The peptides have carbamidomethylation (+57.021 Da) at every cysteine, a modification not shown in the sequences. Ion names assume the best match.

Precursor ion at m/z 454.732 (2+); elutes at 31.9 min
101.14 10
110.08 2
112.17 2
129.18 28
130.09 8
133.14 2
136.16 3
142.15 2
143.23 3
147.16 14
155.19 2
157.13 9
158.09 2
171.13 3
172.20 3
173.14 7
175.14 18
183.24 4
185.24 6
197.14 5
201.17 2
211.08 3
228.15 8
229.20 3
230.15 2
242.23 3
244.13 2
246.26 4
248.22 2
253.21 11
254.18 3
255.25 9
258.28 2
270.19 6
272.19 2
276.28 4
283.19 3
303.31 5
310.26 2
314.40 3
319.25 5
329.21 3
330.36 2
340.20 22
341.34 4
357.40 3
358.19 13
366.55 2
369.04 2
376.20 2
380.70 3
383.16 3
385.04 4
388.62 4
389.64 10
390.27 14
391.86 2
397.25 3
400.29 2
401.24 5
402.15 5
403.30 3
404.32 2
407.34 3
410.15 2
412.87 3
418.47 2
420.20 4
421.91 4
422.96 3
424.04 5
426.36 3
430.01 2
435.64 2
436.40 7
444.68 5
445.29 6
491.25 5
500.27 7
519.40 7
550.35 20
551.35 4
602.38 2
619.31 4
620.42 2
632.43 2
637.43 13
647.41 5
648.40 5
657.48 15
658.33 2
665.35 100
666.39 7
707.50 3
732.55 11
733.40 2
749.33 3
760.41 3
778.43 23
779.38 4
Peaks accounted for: 147.16 -> y1 | 357.40 -> y3 | 390.27 -> y7++ | 358.19 -> b3 | 129.18 -> y1-H2O | 340.20 -> b3-H2O | 397.25 -> b4-H2O | 637.43 -> a6 | 665.35 -> y6 or b6 | 110.08 -> imm. H
Candidates, best first:
1. ENNGHLPK (prob. 85%)
Theoretical neutral mass: 907.4512 Da; Matched intensity: 33%; From protein: Uncharacterized protein (SPN3US_0032, G5DEC5); Position in protein: 367-374; Neutral mass: 907.449 Da

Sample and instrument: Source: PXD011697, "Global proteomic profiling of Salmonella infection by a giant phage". organism=Salmonella phage SPN3US. Sample details: material: cells; medium: M9CA medium with glucose. Proteins were cut into peptides with trypsin. Note that the instrument was Orbitrap Fusion Lumos. Fragment masses are of low resolution, good to about 0.5 m/z.